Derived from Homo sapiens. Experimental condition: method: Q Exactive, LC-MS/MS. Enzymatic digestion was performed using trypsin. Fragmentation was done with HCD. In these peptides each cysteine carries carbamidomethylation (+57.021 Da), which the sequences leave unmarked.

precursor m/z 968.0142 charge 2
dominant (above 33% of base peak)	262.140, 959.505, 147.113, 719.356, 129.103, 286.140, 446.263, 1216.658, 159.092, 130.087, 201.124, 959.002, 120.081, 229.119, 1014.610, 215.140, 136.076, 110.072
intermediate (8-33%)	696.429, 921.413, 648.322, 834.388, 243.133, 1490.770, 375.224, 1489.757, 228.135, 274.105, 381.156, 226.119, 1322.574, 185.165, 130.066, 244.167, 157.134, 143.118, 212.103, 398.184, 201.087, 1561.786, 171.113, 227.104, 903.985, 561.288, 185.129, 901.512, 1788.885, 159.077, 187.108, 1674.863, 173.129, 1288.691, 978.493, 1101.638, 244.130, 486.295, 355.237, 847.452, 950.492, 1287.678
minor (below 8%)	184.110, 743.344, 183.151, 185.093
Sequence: EIFLRELISN[Deamidated]ASDALDK
ID confidence: 99%
Other candidates: none in contention
Mods: deamidation on N10 | Elemental formula: C85H139N21O30 | Monoisotopic mass: 1933.9997 Da | Error: +7.3 ppm | Matched intensity: 67% | Neutral mass: 1934.014 Da
Matched peaks: y1 (147.113), y2 (262.140), y3 (375.224), y4 (446.263), y5 (561.288), y6 (648.322), y7 (719.356), y8 (834.388), y9 (921.413), b2 (243.133), b7 (901.512), b8 (1014.610), b9 (1101.638), b10 (1216.658), b11 (1287.678), b13 (1489.757), b16 (1788.885), y1-H2O (129.103), y1-NH3 (130.087), y2-H2O (244.130), y15-H2O (1674.863), a2 (215.140), prec-H2O²⁺ (959.002), prec-NH3²⁺ (959.505), internal AL-CO (157.134), internal AS (159.077), internal IS-CO (173.129), internal AL (185.129), internal IS (201.124), internal LD (229.119), internal SN[Deamidated]A (274.105), immonium F (120.081), b13+i (1490.770)